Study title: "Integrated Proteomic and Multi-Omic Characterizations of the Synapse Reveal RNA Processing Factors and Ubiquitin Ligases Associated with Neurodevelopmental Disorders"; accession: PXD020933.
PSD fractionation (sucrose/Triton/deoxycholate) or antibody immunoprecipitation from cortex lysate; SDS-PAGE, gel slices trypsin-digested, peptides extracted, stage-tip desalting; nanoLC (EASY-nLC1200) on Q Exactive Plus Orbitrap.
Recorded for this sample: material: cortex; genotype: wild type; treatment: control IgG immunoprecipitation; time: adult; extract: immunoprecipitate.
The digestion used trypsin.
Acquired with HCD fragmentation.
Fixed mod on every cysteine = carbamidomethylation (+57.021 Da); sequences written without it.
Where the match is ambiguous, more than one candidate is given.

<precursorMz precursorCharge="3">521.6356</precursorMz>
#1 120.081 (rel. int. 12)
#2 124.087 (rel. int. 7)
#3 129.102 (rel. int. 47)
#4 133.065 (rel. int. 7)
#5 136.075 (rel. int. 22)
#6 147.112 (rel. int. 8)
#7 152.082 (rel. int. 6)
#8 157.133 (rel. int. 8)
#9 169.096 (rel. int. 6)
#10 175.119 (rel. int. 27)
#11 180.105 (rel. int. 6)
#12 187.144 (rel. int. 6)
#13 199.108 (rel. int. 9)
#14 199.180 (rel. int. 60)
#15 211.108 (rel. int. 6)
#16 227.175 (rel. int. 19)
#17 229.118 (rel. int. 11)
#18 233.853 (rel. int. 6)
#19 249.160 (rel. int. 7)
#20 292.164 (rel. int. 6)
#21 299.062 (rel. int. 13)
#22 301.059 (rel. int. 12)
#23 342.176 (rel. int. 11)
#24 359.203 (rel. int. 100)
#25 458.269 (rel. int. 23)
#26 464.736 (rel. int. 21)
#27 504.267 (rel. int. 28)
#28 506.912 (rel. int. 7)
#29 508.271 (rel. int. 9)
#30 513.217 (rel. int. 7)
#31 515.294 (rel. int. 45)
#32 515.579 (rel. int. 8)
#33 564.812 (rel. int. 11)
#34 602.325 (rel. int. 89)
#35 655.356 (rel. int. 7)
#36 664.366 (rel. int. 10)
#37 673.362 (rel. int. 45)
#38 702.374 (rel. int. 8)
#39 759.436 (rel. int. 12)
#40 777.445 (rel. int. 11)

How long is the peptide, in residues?
The peptide is 15 residues long.

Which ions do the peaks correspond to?
imm. Y (136.075), y1 (175.119), y3++ (180.105), a2 (199.180), b2 (227.175), internal YK (292.164), y3-NH3 (342.176), y3 (359.203), y4 (458.269), y5 (515.294), y6 (602.325), y7-H2O (655.356), y7 (673.362), b7-H2O (759.436), b7 (777.445)

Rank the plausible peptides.
LIYKASTLASGVPSR, secure